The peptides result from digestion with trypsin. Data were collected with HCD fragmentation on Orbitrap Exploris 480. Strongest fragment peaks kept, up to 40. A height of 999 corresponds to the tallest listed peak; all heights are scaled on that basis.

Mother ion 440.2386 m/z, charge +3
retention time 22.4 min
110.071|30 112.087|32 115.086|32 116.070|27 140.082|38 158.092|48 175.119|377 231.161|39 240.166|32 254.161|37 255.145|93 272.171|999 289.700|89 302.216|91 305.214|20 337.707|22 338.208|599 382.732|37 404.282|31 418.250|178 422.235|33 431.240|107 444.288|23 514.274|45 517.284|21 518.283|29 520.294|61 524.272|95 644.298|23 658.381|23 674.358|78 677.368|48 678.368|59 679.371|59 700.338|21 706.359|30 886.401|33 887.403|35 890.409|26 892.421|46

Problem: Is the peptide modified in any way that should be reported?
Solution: Yes. Modification(s): a TMTpro tag on the N-terminus.

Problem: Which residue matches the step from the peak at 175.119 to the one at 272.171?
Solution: gap=97.052; residue=proline (P); residue mass=97.053

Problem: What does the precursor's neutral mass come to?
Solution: 1317.694 Da, which is the difference m/z − 1.00728 multiplied by 3.

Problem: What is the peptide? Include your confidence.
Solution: [TMTpro]-RVDADADPR [confident, 99%]

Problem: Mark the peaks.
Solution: 112.087: imm(R-NH3), 158.092: y1-NH3, 175.119: y1, 231.161: b1++, 254.161: y2-H2O, 255.145: y2-NH3, 272.171: y2, 305.214: tag ion, 338.208: b3++, 422.235: b5-H2O++, 431.240: b5++, 524.272: b7++, 644.298: y6, 658.381: b3-NH3

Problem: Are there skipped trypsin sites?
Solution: Missed cleavages: 1; C-terminal to R1.

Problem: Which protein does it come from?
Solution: Monocyte differentiation antigen CD14 (CD14, P08571), residues 72 to 80.

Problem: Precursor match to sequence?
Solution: The m/z should be 440.2393 in theory, so the error is -1.7 ppm.